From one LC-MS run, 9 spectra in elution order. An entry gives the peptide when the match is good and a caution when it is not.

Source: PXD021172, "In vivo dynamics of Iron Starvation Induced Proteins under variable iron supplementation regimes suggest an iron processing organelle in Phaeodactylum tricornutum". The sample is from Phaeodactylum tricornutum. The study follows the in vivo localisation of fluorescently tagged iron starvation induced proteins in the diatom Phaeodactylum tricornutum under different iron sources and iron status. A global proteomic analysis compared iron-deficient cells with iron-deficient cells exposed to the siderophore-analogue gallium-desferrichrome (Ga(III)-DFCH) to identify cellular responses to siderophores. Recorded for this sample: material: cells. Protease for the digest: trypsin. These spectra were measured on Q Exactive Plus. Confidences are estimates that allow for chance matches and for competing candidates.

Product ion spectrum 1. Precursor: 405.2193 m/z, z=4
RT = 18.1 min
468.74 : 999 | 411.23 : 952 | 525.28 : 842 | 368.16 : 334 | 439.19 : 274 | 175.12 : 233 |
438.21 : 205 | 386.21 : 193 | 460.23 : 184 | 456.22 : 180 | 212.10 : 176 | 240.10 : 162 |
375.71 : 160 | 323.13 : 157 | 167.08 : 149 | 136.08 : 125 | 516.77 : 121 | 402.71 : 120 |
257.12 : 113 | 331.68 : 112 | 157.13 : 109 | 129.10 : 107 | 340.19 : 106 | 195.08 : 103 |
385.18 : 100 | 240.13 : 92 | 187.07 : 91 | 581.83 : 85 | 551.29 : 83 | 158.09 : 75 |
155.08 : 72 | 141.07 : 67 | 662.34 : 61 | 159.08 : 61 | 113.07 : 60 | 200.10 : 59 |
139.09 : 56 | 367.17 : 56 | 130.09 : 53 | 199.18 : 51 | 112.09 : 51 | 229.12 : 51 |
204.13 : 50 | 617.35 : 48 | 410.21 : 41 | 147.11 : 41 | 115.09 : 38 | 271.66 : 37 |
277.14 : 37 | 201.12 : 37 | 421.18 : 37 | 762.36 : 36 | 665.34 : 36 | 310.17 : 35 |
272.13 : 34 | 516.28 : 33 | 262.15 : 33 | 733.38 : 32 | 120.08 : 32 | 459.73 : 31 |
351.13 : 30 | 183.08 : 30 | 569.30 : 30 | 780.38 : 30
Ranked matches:
  [+57.0215]-QAQAIIDAAHRPNR [speculative, 35%]
Annotated peaks: 112.09 [imm. R-NH3], 158.09 [a1], 159.08 [DA-CO internal], 175.12 [y1], 187.07 [DA internal], 200.10 [AQ internal], 201.12 [ID-CO internal], 212.10 [PN internal], 229.12 [ID internal], 240.10 [b2-NH3], 257.12 [b2], 271.66 [y4++], 272.13 [y2-NH3], 331.68 [y5-NH3++], 340.19 [y5++], 367.17 [b3-H2O], 368.16 [b3-NH3], 375.71 [y6++], 385.18 [b3], 386.21 [y3], 402.71 [y7-NH3++], 411.23 [y7++], 438.21 [b4-H2O], 439.19 [b4-NH3], 456.22 [b4], 459.73 [y8-H2O++], 460.23 [y8-NH3++], 468.74 [y8++], 516.28 [y9-H2O++], 516.77 [y9-NH3++], 525.28 [y9++], 551.29 [b5-H2O], 569.30 [b5], 581.83 [y10++], 617.35 [y11++], 662.34 [y5-NH3], 733.38 [y6-NH3]

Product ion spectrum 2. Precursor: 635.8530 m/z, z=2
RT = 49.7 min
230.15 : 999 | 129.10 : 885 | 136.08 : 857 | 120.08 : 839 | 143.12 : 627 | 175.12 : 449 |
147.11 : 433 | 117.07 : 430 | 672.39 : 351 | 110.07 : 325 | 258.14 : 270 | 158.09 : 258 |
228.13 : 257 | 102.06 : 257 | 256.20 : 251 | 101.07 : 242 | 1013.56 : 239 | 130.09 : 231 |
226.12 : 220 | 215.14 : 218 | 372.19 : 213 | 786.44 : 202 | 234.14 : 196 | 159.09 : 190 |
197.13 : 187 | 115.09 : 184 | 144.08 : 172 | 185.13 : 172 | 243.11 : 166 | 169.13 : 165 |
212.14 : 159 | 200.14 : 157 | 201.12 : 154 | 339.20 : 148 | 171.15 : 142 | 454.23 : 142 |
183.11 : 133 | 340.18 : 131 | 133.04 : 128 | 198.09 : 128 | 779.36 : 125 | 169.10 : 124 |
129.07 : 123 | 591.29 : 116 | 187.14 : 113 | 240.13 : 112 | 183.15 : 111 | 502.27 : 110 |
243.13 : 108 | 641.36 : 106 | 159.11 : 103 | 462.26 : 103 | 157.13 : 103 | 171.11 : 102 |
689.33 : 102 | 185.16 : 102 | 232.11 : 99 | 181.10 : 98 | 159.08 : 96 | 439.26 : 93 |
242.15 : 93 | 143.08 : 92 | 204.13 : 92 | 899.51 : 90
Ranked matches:
  [+57.0215]-SLNINPLEVSK [fair, 70%]
Annotated peaks: 102.06 [imm. E], 117.07 [a1], 129.10 [y1-H2O], 130.09 [y1-NH3], 147.11 [y1], 230.15 [a2], 234.14 [y2], 240.13 [b2-H2O], 258.14 [b2], 372.19 [b3], 439.26 [PLEV internal], 454.23 [NPLE internal], 462.26 [y4], 672.39 [y6], 786.44 [y7], 899.51 [y8], 1013.56 [y9]

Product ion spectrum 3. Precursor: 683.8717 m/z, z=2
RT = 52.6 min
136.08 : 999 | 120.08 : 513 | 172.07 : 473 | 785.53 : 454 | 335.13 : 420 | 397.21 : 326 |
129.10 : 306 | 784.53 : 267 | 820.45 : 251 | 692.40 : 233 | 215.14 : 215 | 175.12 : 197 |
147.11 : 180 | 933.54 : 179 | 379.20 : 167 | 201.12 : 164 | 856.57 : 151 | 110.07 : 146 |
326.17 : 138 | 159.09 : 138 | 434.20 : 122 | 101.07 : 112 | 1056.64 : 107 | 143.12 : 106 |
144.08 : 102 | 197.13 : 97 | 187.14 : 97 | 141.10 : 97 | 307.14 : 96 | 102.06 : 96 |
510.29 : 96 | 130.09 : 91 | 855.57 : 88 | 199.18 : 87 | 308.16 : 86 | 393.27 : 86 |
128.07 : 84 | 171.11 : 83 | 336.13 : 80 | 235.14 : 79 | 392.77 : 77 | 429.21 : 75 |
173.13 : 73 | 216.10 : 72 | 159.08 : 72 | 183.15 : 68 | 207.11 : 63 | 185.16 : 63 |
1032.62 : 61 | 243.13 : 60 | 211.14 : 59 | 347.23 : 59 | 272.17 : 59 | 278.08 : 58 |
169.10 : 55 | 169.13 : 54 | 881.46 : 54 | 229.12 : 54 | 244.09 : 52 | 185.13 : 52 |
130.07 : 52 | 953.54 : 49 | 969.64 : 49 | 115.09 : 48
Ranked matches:
  [+57.0215]-GGYVLGAPTFTVK [fair, 70%]
Annotated peaks: 120.08 [imm. F], 129.10 [y1-H2O], 130.09 [y1-NH3], 136.08 [imm. Y], 141.10 [AP-CO internal], 143.12 [LG-CO internal], 144.08 [a2], 147.11 [y1], 169.10 [AP internal], 171.11 [LG internal], 172.07 [b2], 173.13 [TV-CO internal], 201.12 [TV internal], 307.14 [a3], 335.13 [b3], 347.23 [y3], 434.20 [b4], 692.40 [y6], 820.45 [y8], 933.54 [y9]

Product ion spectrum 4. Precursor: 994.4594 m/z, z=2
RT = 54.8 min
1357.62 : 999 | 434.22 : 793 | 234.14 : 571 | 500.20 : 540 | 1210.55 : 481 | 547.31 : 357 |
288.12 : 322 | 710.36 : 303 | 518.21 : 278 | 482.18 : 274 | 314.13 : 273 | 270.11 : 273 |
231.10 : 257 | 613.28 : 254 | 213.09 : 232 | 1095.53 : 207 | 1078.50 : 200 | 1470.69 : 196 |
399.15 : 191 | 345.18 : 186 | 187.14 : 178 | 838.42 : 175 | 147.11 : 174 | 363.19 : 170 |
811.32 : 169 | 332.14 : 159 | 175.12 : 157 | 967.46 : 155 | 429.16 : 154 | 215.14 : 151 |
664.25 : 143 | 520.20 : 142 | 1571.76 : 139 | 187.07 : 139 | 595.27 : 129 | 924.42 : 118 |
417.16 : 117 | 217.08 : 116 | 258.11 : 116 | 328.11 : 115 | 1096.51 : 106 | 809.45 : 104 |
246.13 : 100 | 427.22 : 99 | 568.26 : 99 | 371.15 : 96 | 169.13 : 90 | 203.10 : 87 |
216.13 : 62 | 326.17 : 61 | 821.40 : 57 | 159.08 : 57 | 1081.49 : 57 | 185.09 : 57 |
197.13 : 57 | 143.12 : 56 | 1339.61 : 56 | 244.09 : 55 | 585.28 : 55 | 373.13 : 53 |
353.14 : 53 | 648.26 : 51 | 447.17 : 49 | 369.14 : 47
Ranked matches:
  ADTETIFDQEQYIAESK [firm, 99%]
Chemical formula: C86H130N20O34 | Monoisotopic mass: 1986.9058 Da | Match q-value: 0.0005 | Organism: Phaeodactylum tricornutum | Specificity: one end was not made by the enzyme
Annotated peaks: 147.11 [y1], 159.08 [a2], 187.07 [b2], 187.14 [TI-CO internal], 197.13 [TI-H2O internal], 203.10 [TE-CO internal], 213.09 [TE-H2O internal], 215.14 [TI internal], 216.13 [y2-H2O], 217.08 [DT internal], 231.10 [TE internal], 234.14 [y2], 244.09 [DQ internal], 258.11 [QE internal], 270.11 [b3-H2O], 288.12 [b3], 314.13 [TET-H2O internal], 332.14 [TET internal], 345.18 [y3-H2O], 363.19 [y3], 373.13 [DQE internal], 399.15 [b4-H2O], 417.16 [b4], 434.22 [y4], 447.17 [DTET internal], 500.20 [b5-H2O], 518.21 [b5], 520.20 [FDQE internal], 547.31 [y5], 613.28 [b6-H2O], 710.36 [y6], 821.40 [y7-NH3], 838.42 [y7], 967.46 [y8], 1078.50 [y9-NH3], 1095.53 [y9], 1210.55 [y10], 1339.61 [y11-H2O], 1357.62 [y11], 1470.69 [y12], 1571.76 [y13]

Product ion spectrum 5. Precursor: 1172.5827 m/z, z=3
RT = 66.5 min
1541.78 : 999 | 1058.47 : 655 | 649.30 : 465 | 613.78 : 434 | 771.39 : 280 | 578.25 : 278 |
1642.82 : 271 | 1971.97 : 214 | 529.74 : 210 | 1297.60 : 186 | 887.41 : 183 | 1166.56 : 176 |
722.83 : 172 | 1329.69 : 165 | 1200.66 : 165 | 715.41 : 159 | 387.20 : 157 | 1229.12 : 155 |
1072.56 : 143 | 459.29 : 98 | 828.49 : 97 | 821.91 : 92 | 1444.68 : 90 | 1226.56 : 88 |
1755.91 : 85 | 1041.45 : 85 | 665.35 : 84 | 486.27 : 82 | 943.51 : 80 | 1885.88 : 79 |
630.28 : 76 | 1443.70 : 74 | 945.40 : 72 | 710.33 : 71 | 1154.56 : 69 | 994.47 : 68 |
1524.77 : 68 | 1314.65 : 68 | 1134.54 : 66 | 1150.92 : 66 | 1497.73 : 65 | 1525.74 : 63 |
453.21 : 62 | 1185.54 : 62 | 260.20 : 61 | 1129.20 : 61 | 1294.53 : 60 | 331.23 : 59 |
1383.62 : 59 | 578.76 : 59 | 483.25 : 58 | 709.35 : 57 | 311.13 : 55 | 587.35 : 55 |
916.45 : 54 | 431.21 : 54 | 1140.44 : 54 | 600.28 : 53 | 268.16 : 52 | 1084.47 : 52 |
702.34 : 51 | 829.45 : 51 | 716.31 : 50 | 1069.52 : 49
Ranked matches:
  IPSGQM[+15.9949]WAGNPAAFVSELTPDEKEDIQQQALK with an M+1 precursor [good, 90%]
  PISGQM[+15.9949]WAGNPAAFVSELTPDEKEDIQQQALK with an M+1 precursor [speculative, 5%]
Two adjacent residues could be the other way round.
Chemical formula: C154H240N40O52S | Monoisotopic mass: 3513.7086 Da | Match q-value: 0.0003 | Organism: Phaeodactylum tricornutum
Annotated peaks (top candidate): 260.20 [y2], 331.23 [y3], 387.20 [PAAF internal], 431.21 [SELT internal], 459.29 [y4], 483.25 [b5], 486.27 [PAAFV internal], 587.35 [y5], 630.28 [b6], 665.35 [y11++], 715.41 [y6], 771.39 [y13++], 821.91 [y14++], 828.49 [y7], 887.41 [b8], 943.51 [y8], 994.47 [b10-CH4SO], 1041.45 [b10-NH3], 1058.47 [b10], 1072.56 [y9], 1134.54 [y31+++], 1166.56 [prec-NH3+++], 1200.66 [y10], 1226.56 [b12], 1229.12 [y22++], 1297.60 [b13], 1314.65 [y24++], 1329.69 [y11], 1444.68 [b14], 1524.77 [y13-NH3], 1525.74 [b15-H2O], 1541.78 [y13], 1642.82 [y14], 1755.91 [y15], 1971.97 [y17]

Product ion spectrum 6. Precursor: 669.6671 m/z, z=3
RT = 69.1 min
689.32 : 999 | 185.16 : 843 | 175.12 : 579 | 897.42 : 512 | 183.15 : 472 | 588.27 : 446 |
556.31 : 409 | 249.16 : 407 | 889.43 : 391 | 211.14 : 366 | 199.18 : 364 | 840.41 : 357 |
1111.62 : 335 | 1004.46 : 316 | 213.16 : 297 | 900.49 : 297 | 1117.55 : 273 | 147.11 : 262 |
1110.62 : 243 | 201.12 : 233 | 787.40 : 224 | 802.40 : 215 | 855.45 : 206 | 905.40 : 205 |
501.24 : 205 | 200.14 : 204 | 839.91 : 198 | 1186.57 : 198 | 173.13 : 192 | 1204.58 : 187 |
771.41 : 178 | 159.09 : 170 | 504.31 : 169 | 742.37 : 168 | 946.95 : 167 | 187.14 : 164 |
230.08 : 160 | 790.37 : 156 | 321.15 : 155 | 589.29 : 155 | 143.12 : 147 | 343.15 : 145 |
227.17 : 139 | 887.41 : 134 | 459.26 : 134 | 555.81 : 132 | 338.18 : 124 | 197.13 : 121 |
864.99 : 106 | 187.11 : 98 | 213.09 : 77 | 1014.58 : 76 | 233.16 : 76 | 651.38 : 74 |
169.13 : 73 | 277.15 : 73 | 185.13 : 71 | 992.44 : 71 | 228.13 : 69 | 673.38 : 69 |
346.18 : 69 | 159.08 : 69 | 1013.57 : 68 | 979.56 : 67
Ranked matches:
  IVDEREIFDSLTSYYR with an M+1 precursor [firm, 99%]
Chemical formula: C90H136N22O30 | Monoisotopic mass: 2004.9793 Da | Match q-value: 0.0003 | Organism: Phaeodactylum tricornutum
Annotated peaks: 173.13 [SL-CO internal], 175.12 [y1], 185.16 [a2], 201.12 [SL internal], 213.16 [b2], 321.15 [y2-NH3], 338.18 [y2], 501.24 [y3], 588.27 [y4], 689.32 [y5], 742.37 [b6], 802.40 [y6], 839.91 [y13++], 840.41 [y13++ isotope], 855.45 [b7], 889.43 [y7], 897.42 [y14++], 946.95 [y15++], 1004.46 [y8], 1117.55 [b9], 1186.57 [b10-H2O], 1204.58 [b10]

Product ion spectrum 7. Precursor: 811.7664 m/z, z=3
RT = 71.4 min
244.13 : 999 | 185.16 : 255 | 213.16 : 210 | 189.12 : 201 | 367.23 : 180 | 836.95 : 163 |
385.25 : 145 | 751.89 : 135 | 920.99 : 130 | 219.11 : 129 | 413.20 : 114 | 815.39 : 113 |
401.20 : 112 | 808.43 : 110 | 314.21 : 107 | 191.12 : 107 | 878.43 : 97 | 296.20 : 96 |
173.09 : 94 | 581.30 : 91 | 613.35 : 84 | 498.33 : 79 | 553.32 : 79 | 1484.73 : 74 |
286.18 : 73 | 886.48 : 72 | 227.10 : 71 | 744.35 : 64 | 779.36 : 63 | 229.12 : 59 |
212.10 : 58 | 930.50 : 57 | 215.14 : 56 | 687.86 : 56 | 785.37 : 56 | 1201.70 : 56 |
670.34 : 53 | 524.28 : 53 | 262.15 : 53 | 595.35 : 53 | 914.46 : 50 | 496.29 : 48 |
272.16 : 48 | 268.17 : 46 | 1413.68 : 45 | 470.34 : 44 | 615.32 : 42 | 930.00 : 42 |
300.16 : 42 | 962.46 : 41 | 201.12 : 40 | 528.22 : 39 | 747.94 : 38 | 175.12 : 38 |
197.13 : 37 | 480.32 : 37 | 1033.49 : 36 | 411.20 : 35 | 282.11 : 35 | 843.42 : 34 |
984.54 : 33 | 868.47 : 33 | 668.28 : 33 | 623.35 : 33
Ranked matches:
  VLTAIDPSIDSAVSDGKQVEAFAV with an M+1 precursor [good, 90%]
Chemical formula: C107H174N26O38 | Monoisotopic mass: 2431.2482 Da | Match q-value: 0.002 | Organism: Phaeodactylum tricornutum
Annotated peaks: 185.16 [a2], 189.12 [y2], 213.16 [b2], 268.17 [LTA-H2O internal], 286.18 [LTA internal], 296.20 [b3-H2O], 300.16 [AID internal], 314.21 [b3], 367.23 [b4-H2O], 385.25 [b4], 401.20 [TAID internal], 413.20 [IDPS internal], 470.34 [a5], 480.32 [b5-H2O], 498.33 [b5], 595.35 [b6-H2O], 613.35 [b6], 930.50 [y9-H2O]

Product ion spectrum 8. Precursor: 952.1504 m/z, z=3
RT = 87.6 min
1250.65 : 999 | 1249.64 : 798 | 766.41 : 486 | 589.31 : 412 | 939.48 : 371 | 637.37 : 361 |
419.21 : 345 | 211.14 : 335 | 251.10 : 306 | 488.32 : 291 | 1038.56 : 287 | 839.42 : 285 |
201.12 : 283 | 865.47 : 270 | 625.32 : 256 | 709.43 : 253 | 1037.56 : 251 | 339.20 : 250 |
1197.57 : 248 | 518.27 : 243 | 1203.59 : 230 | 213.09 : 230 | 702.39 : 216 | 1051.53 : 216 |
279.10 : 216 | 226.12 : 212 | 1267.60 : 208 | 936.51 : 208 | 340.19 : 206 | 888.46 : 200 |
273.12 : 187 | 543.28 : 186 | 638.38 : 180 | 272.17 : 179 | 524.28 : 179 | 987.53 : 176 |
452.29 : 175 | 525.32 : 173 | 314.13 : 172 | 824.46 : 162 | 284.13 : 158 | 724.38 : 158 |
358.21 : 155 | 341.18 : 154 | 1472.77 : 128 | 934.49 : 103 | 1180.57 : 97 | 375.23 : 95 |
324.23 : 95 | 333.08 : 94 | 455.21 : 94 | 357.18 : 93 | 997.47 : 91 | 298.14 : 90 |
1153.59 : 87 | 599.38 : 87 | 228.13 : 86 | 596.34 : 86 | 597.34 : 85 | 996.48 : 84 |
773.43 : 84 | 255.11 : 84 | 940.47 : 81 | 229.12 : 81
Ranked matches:
  GTNLPLIIC[+57.0215]GDFNSTPDTAVYDLLSR with an M+2 precursor [good, 85%]
Chemical formula: C125H198N32O42S | Monoisotopic mass: 2851.4062 Da | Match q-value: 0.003 | Organism: Phaeodactylum tricornutum
Annotated peaks: 255.11 [b3-H2O], 273.12 [b3], 314.13 [TPD internal], 324.23 [LPL internal], 333.08 [C[+57.0215]GD internal], 358.21 [y3-NH3], 375.23 [y3], 488.32 [y4], 596.34 [b6], 625.32 [y11++], 709.43 [b7], 766.41 [y6], 865.47 [y7], 936.51 [y8], 1037.56 [y9], 1038.56 [y9 isotope], 1249.64 [y11], 1250.65 [y11 isotope]

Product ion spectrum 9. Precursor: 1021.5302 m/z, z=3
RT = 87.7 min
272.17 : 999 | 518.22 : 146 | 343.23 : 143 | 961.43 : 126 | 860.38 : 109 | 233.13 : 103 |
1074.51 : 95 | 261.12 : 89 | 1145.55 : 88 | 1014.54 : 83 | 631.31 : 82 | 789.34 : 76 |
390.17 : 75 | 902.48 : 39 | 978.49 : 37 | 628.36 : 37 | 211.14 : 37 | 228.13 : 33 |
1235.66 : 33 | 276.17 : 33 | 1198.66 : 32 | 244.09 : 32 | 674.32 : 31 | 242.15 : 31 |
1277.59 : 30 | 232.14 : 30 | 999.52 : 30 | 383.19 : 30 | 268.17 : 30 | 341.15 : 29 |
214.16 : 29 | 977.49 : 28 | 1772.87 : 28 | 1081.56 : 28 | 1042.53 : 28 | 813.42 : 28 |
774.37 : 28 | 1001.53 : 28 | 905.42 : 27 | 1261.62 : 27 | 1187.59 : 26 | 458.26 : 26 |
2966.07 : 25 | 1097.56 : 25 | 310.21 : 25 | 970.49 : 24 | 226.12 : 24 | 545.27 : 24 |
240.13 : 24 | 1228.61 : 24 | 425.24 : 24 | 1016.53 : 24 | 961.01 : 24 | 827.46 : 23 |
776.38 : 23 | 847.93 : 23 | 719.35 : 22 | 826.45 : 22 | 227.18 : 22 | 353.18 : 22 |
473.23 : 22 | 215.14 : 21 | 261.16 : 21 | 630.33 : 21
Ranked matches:
  AIPYEQISLFKPVLDAMALTADEGTDPR with an M+1 precursor [good, 85%]
Chemical formula: C137H217N33O44S | Monoisotopic mass: 3060.5478 Da | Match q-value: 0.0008 | Organism: Phaeodactylum tricornutum
Annotated peaks: 211.14 [IP internal], 214.16 [QI-CO internal], 215.14 [LT internal], 233.13 [PY-CO internal], 242.15 [QI internal], 261.12 [PY internal], 272.17 [y2], 276.17 [FK internal], 310.21 [PVL internal], 390.17 [PYE internal], 545.27 [y5], 631.31 [PYEQI internal], 674.32 [y6], 789.34 [y7], 860.38 [y8], 961.43 [y9], 1074.51 [y10], 1145.55 [y11]